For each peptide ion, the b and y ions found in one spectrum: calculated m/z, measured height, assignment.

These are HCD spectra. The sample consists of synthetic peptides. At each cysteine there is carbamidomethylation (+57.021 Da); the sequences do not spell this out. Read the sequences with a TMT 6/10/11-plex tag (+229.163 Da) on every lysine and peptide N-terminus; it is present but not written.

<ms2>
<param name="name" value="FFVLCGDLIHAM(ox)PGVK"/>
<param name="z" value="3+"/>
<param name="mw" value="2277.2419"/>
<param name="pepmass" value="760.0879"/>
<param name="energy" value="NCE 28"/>
<moz>492.779 629.418 716.386 751.905 776.454 825.423</moz>
<intensity>75.0 100.0 50.0 75.0 25.0 75.0</intensity>
<annotation>"y7^2+" "y4" "b10^2+" "b11^2+" "y5" "b12^2+"</annotation>
</ms2>

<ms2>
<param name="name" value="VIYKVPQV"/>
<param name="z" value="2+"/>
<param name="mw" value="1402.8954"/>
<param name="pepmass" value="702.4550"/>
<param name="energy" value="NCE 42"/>
<moz>246.145 329.239 343.198 442.323 481.826 531.360 579.886 605.386 643.915 799.524 962.644 1061.712 1075.671</moz>
<intensity>4.0 100.0 19.0 46.0 66.0 30.0 2.0 25.0 6.0 2.0 10.0 2.0 2.0</intensity>
<annotation>"y2" "b1" "y3" "b2" "b4^2+" "b5^2+" "b6^2+" "b3" "b7^2+" "y5" "b4" "b5" "y7"</annotation>
</ms2>

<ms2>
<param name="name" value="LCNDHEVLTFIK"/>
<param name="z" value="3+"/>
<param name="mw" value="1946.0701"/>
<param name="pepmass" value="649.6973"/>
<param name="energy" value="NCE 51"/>
<moz>343.254 376.276 435.210 489.360 499.732 503.285 617.328 636.428 732.355 737.476 850.560 869.414</moz>
<intensity>26.0 28.0 13.0 12.0 6.0 19.0 19.0 5.0 100.0 3.0 1.0 3.0</intensity>
<annotation>"b1" "y1" "b5^2+" "y2" "b6^2+" "b2" "b3" "y3" "b4" "y4" "y5" "b5"</annotation>
</ms2>